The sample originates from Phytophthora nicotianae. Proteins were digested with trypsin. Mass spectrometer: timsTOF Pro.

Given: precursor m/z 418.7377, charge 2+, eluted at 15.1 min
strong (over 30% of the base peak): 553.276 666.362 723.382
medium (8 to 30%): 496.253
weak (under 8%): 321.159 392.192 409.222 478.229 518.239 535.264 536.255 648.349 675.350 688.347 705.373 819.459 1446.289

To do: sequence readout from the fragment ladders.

The precursor ion (m/z 418.7377, charge 2+) has a neutral mass of 835.461 Da.

y ladder, read from the C-terminal end, beginning with water plus a proton (19.018):
y(n) 409.222: +390.204 = residues left unassigned
y(n) 496.253: +87.031 = S
y(n) 553.276: +57.023 = G
y(n) 666.362: +113.086 = L/I
y(n) 723.382: +57.020 = G
Mass difference, last y ion to MH+: 113.09 = L/I

What the steps support is LGLGS[390.204 Da]; they leave the rest open. I and L are not distinguished.

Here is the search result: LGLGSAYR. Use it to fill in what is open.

390.204 Da is AYR, whose residues add up to 390.202.
Its calculated mass is 835.455 Da, and the precursor gives 835.461.

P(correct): 0.99
Fragment annotation: 723.382 y7; 553.276 y5; 666.362 y6; 496.253 y4; 705.373 y7-18; 409.222 y3; 535.264 y5-18; 392.192 y3-17; 648.349 y6-18; 321.159 y2-17; 536.255 y5-17